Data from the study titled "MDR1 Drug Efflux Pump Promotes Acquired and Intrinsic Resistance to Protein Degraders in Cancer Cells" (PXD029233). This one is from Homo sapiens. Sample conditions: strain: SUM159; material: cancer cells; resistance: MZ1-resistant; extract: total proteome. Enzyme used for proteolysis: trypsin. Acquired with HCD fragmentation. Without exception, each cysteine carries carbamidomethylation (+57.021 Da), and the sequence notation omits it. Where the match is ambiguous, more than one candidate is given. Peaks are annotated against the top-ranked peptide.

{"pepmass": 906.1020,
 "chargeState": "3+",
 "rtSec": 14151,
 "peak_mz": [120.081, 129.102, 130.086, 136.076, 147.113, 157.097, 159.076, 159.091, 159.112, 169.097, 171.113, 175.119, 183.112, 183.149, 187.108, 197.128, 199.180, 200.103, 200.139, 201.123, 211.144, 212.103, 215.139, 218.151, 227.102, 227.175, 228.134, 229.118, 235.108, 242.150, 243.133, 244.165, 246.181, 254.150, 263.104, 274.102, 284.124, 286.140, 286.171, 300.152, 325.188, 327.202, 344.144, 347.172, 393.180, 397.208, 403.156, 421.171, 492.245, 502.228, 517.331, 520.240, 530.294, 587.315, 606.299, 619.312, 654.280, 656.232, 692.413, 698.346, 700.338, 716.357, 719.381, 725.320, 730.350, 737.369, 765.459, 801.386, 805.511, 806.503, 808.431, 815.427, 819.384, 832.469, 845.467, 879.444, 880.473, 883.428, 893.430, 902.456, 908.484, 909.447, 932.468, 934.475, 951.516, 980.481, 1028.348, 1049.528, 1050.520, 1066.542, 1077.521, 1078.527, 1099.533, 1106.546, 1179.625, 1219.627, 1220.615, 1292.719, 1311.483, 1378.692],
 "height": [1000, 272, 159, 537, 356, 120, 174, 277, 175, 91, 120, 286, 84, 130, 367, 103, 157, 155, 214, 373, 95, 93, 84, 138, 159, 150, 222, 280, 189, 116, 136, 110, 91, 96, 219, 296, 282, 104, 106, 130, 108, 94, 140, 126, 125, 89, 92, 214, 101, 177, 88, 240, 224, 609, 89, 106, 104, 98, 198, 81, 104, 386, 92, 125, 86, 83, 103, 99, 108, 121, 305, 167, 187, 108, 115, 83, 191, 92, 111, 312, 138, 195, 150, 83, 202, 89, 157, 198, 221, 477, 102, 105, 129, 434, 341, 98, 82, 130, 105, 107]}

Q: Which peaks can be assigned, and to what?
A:
- y1+ +K, 147.11
- y2+ +V, 246.18
- y5+ +SAL, 517.33
- y7+ +TF, 765.46
- y8+ +D, 880.47
- y9+ +A, 951.52
- y10+ +D, 1066.54
- y11+ +L, 1179.63
- y12+ +L, 1292.72
- b2+ +DL, 229.12
- b3+ +D, 344.14
- b11+, 1311.48
- y1-H2O+, 129.10
- y1-NH3+, 130.09
- y9-NH3+, 934.48
- y10-NH3+, 1049.53
- a2+, 201.12
- PEG internal, 284.12
- EGL internal, 300.15
- PEGL internal, 397.21
- imm. F, 120.08

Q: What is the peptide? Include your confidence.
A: DLDFM[+15.9949]QDM[+15.9949]PEGLLLDADTFSALVK, probability 99%